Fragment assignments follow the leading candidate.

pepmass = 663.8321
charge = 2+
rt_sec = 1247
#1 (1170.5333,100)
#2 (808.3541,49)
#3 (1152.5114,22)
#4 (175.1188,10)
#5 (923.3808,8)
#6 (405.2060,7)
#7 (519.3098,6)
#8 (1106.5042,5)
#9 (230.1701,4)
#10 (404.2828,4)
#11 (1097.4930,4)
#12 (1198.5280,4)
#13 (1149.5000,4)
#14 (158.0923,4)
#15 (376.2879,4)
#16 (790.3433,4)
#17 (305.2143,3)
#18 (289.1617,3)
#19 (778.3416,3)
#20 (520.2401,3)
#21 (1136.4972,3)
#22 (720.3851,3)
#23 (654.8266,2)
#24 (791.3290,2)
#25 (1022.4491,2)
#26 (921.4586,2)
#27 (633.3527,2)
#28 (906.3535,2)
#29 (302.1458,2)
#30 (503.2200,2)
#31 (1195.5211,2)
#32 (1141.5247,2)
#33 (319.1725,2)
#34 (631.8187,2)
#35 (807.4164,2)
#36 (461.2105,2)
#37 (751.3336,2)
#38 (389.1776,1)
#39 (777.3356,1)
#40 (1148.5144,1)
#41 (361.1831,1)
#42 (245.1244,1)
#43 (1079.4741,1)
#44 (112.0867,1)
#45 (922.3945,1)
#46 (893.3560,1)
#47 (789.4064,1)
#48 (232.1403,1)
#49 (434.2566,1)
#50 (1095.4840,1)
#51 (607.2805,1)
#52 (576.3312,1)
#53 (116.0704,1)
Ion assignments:
112.0867 immonium R-17
158.0923 y1-17
175.1188 y1
245.1244 y2-17
302.1458 y3-17
305.2143 whole tag
319.1725 y3
376.2879 a1
389.1776 y4-17
404.2828 b1
503.2200 y5-17
519.3098 b2
576.3312 b3
607.2805 y6
633.3527 b4
654.8266 parent-18(2+)
720.3851 b5
751.3336 y8
789.4064 b6-18
790.3433 y9-18
791.3290 y9-17
807.4164 b6
808.3541 y9
906.3535 y10-17
921.4586 b7
923.3808 y10
What it could be:
1) (+304.21)-VDGGSSNSGSR, probability 99%
Calculated mass: 1325.6496 Da; Intensity explained: 40%; Cleavages seen: 9 of 10; From protein: Death domain-associated protein 6 (Daxx, O35613); Residues: 52-62; Taxon: Mus musculus; Order taken from the database: G9-S10

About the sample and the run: Organism(s): Mus musculus. Recorded for this sample: material: chondrocytes; extract: total protein (unenriched); fraction: 04. Enzyme: trypsin. Instrument of acquisition: Orbitrap Fusion Lumos.